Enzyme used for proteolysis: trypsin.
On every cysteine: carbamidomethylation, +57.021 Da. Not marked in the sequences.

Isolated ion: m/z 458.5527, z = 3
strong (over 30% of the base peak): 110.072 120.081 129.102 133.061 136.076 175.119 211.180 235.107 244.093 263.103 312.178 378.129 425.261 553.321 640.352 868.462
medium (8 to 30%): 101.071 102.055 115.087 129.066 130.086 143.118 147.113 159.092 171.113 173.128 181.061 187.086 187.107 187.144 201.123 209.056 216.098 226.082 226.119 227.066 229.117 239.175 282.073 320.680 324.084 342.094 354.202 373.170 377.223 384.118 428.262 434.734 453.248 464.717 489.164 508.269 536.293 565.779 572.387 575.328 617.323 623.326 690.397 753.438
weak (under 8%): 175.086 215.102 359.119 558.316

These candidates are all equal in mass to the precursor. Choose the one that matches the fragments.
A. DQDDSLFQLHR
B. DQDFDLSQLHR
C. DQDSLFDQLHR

Best fit: B

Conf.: 0.99
Peak identities:
101.071,immonium Q
110.072,immonium H
120.081,immonium F
173.128,internal LS-CO
175.119,y1
201.123,internal LS
216.098,a2
226.082,b2-H2O
227.066,b2-NH3
229.117,internal DL
235.107,internal DF-CO
244.093,b2
263.103,internal DF
312.178,y2
320.680,y5++
342.094,b3-NH3
359.119,b3
377.223,y6++
378.129,internal DFD
425.261,y3
434.734,y7++
489.164,b4-NH3
508.269,y8++
536.293,y4-NH3
553.321,y4
565.779,y9++
623.326,y5-NH3
640.352,y5
753.438,y6
868.462,y7